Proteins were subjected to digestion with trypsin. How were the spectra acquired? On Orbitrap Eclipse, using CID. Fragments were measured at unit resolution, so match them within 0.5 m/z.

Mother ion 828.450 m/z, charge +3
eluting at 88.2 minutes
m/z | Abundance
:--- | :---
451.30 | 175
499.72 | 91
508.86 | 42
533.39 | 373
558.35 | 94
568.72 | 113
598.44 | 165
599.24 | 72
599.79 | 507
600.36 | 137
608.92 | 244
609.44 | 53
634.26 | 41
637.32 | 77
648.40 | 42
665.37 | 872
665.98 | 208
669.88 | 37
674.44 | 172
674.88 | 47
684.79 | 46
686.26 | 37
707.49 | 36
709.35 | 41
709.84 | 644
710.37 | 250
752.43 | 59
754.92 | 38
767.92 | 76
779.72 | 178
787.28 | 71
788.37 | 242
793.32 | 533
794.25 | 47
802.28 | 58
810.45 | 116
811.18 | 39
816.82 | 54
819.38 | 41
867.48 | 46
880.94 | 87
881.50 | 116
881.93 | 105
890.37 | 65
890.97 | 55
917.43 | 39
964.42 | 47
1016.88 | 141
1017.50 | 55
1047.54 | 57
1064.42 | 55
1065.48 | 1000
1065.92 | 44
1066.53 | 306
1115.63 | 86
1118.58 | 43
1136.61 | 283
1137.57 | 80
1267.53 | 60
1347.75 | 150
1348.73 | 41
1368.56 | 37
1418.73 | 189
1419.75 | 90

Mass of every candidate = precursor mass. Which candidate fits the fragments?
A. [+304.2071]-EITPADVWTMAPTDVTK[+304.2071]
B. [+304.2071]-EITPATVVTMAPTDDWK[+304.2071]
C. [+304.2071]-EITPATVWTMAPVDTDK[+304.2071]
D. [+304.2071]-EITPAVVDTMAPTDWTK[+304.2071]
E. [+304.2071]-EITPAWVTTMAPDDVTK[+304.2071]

[+304.2071]-EITPATVVTMAPTDDWK[+304.2071], listed as B. Matches among the b and y ions: 7 for A, 19 for B, 6 for C, 3 for D and 4 for E.

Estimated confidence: almost certain
Peak labels: 451.30 is y1+, 637.32 is y2+, 752.43 is y3+, 867.48 is y4+, 1065.48 is y6+, 533.39 is y6++, 1136.61 is y7+, 568.72 is y7++, 1267.53 is y8+, 634.26 is y8++, 1368.56 is y9+, 684.79 is y9++, 648.40 is b3+, 917.43 is b6+, 1115.63 is b8+, 558.35 is b8++, 608.92 is b9++, 1347.75 is b10+, 674.44 is b10++, 1418.73 is b11+, 709.84 is b11++, 1047.54 is y6-H2O+, 1118.58 is y7-H2O+, 599.79 is b9-H2O++, 665.37 is b10-H2O++, 1137.57 is y7+ iso1, 1348.73 is b10+ iso1, 1419.75 is b11+ iso1